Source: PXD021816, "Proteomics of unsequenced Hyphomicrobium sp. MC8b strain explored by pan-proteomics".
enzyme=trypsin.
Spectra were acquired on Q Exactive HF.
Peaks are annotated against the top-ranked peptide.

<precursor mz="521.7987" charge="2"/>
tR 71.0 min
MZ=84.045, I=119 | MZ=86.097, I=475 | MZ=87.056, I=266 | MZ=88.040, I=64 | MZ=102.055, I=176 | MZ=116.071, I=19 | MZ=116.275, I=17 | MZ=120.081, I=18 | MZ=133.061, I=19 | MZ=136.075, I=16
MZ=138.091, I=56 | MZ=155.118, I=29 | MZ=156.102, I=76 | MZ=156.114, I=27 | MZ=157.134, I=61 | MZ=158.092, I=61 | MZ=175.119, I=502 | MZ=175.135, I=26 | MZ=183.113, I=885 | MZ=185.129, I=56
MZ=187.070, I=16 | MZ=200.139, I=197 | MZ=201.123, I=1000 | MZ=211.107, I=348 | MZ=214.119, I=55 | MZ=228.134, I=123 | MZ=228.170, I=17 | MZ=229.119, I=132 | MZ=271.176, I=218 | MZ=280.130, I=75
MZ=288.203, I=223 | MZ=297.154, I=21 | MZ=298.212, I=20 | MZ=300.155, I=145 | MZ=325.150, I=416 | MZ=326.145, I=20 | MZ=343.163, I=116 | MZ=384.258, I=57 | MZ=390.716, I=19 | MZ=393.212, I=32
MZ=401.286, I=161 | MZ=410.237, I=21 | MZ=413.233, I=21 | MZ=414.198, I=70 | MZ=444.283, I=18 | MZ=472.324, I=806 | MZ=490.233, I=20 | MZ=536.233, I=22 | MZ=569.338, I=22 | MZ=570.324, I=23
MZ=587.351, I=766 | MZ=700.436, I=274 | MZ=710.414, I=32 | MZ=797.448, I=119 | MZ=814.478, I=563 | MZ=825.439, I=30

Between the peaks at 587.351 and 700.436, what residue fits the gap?
Gap 113.085: leucine or isoleucine (L/I), residue mass 113.084.

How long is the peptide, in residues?
9 amino acid residues.

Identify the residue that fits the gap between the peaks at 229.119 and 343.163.
The spacing comes out at 114.044. That corresponds to asparagine (N), residue mass 114.043.

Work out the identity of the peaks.
175.119  y1+
288.203  y2+
401.286  y3+
472.324  y4+
587.351  y5+
700.436  y6+
814.478  y7+
229.119  b2+
343.163  b3+
158.092  y1-NH3+
271.176  y2-NH3+
384.258  y3-NH3+
569.338  y5-H2O+
570.324  y5-NH3+
797.448  y7-NH3+
211.107  b2-H2O+
325.150  b3-H2O+
102.055  a1+
201.123  a2+
157.134  AI-CO internal
185.129  AI internal
187.070  DA internal
200.139  NL-CO internal
214.119  VN internal
228.134  NL internal
298.212  AIL internal
300.155  LDA internal
414.198  NLDA internal
84.045  imm(E-H2O)
86.097  imm(L/I)
87.056  imm(N)
88.040  imm(D)

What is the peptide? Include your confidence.
EVNLDAILR, very strong

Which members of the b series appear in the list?
b2 and b3.

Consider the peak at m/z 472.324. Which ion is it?
Identity of m/z 472.324: y4+ - the last 4 residues (AILR), charge 1+.

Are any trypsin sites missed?
No, none.

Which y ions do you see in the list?
y1, y2, y3, y4, y5, y6 and y7.